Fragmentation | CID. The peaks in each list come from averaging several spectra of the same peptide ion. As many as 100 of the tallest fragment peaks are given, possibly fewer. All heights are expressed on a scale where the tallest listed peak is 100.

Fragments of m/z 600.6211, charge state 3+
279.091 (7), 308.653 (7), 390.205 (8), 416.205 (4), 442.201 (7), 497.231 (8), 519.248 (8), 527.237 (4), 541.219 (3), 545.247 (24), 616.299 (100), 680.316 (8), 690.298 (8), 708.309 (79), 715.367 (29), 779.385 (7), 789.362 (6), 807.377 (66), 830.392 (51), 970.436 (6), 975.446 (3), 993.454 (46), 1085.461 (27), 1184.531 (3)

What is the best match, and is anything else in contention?
KDTAEYVYDVPEGWK, 0.99

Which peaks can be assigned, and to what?
390.205 -> y3, 519.248 -> y4, 616.299 -> y5, 308.653 -> y5(2+), 715.367 -> y6, 830.392 -> y7, 993.454 -> y8, 497.231 -> y8(2+), 416.205 -> b4, 545.247 -> b5, 708.309 -> b6, 807.377 -> b7, 970.436 -> b8, 1085.461 -> b9, 1184.531 -> b10, 975.446 -> y8-H2O, 527.237 -> b5-H2O, 690.298 -> b6-H2O, 789.362 -> b7-H2O, 680.316 -> a6, 779.385 -> a7, 279.091 -> internal YD, 541.219 -> internal YVYD